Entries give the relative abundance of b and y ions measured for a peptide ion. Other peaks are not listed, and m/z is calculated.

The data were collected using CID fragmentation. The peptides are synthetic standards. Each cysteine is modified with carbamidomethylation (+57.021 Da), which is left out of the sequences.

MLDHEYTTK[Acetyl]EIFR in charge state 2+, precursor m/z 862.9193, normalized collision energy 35
322.187 9 y2
360.159 2 b3
418.237 3 y6^2+
435.271 8 y3
468.761 6 y7^2+
497.218 9 b4
564.314 15 y4
581.266 4 b9^2+
614.814 3 y9^2+
626.260 28 b5
645.787 3 b10^2+
683.344 38 y10^2+
702.329 4 b11^2+
734.420 14 y5
740.857 27 y11^2+
775.863 3 b12^2+
789.324 28 b6
797.399 14 y12^2+
835.467 25 y6
890.371 7 b7
936.515 50 y7
991.419 2 b8
1099.578 100 y8
1161.525 6 b9
1228.621 62 y9
1290.567 8 b10
1365.680 7 y10
1403.651 8 b11
1480.707 9 y11
1550.720 4 b12

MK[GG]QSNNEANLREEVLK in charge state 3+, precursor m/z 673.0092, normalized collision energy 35
260.197 4 y2
359.265 5 y3
374.186 14 b2
443.771 1 y7^2+
488.308 3 y4
500.793 4 y8^2+
502.244 14 b3
509.225 1 b8^2+
536.311 10 y9^2+
589.276 2 b4
600.833 3 y10^2+
617.350 4 y5
622.788 8 b10^2+
657.854 9 y11^2+
700.839 1 b11^2+
703.319 2 b5
714.876 9 y12^2+
758.392 47 y13^2+
765.360 2 b12^2+
773.452 2 y6
817.362 2 b6
822.421 100 y14^2+
829.881 6 b13^2+
879.415 11 b14^2+
886.536 3 y7
935.957 17 b15^2+
943.490 18 y15^2+
946.405 2 b7
1000.579 2 y8
1071.616 3 y9

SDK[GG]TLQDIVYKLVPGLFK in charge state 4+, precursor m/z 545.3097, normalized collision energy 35
203.066 1 b2
281.173 14 y5^2+
330.172 6 b5^2+
394.201 6 b6^2+
445.204 2 b3
451.714 4 b7^2+
464.287 2 y4
469.249 1 b11^3+
507.301 13 y13^3+
508.256 5 b8^2+
532.829 5 y9^2+
557.791 1 b9^2+
561.340 32 y5
578.678 2 y15^3+
582.363 14 y10^2+
639.322 5 b10^2+
659.336 20 b5
696.419 16 y12^2+
703.370 4 b11^2+
760.448 100 y13^2+
787.394 1 b6
809.446 6 b13^2+
816.990 2 y14^2+
902.421 2 b7

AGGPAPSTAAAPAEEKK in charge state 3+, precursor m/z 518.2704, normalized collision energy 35
186.087 6 b3
275.208 3 y2
283.140 3 b4
351.195 8 y6^2+
354.177 14 b5
508.275 3 y10^2+
600.317 100 y12^2+
604.330 3 y5
635.836 19 y13^2+
684.362 50 y14^2+
701.383 8 y6
703.849 3 b16^2+
712.873 44 y15^2+
741.383 69 y16^2+

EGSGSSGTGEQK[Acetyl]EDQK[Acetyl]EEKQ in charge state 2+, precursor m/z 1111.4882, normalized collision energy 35
404.214 21 y3
638.768 4 b13^2+
687.331 17 y10^2+
703.362 20 y5
751.852 9 y11^2+
780.363 7 y12^2+
830.887 9 y13^2+
831.421 23 y6
849.322 13 b10
902.913 22 y15^2+
909.885 5 b17^2+
946.448 64 y7
974.406 5 b18^2+
974.940 18 y17^2+
977.381 5 b11
1018.456 37 y18^2+
1038.454 73 b19^2+
1046.967 48 y19^2+
1075.490 100 y8
1245.596 49 y9
1276.529 34 b13
1373.654 33 y10
1391.556 17 b14
1502.697 18 y11
1519.614 11 b15
1559.718 58 y12
1660.766 3 y13
1689.720 10 b16
1717.787 5 y14
1804.820 13 y15

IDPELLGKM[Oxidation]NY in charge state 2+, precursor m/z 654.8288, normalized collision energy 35
229.118 2 b2
296.124 2 y2
443.159 3 y3
455.214 4 b4
507.270 2 b9^2+
540.773 100 y9^2+
564.292 13 b10^2+
568.298 14 b5
571.254 3 y4
598.287 1 y10^2+
628.276 24 y5
681.382 19 b6
738.403 3 b7
741.360 11 y6
854.444 5 y7
866.498 2 b8
1013.534 4 b9
1080.539 5 y9
1127.577 1 b10